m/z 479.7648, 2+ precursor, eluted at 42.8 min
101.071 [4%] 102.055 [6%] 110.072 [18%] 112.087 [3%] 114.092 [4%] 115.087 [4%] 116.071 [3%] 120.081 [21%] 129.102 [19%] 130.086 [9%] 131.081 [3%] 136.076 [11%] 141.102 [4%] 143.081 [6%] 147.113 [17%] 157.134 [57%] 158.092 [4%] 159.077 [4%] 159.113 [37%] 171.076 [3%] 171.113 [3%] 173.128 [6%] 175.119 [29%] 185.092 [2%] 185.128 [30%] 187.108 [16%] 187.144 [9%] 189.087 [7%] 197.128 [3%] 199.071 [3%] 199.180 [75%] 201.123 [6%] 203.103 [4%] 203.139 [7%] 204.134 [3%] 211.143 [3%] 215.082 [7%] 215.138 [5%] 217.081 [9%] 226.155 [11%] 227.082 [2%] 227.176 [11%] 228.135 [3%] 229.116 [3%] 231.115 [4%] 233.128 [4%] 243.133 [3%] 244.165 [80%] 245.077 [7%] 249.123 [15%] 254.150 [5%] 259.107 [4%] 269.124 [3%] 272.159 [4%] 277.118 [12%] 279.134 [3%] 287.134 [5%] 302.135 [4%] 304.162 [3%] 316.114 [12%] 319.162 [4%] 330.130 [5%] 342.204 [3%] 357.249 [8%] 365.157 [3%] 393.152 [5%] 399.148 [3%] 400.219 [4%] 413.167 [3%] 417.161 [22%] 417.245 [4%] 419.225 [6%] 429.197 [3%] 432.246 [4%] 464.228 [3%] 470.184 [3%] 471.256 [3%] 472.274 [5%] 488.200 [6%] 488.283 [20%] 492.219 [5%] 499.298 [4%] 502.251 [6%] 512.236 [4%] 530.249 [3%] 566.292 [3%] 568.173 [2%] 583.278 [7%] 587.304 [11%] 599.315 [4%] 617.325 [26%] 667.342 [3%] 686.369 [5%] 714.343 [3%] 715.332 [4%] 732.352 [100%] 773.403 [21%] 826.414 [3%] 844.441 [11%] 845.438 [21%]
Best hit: LLDEAIER
Certainty: 0.75
Other candidates: LIDEALER (0.20)
The I/L forms fit the peaks equally well.
Neutral mass: 957.515 Da
Fragment matches for the first candidate:
175.119 → y1
304.162 → y2
417.245 → y3
488.283 → y4
617.325 → y5
732.352 → y6
845.438 → y7
227.176 → b2
342.204 → b3
158.092 → y1-NH3
287.134 → y2-NH3
400.219 → y3-NH3
599.315 → y5-H2O
714.343 → y6-H2O
715.332 → y6-NH3
199.180 → a2
316.114 → internal DEA
429.197 → internal LDEA
102.055 → E immonium
112.087 → R-NH3 immonium

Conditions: The sample was taken from Drosophila melanogaster. Protease: trypsin. Instrument: Q Exactive (fragmentation by HCD).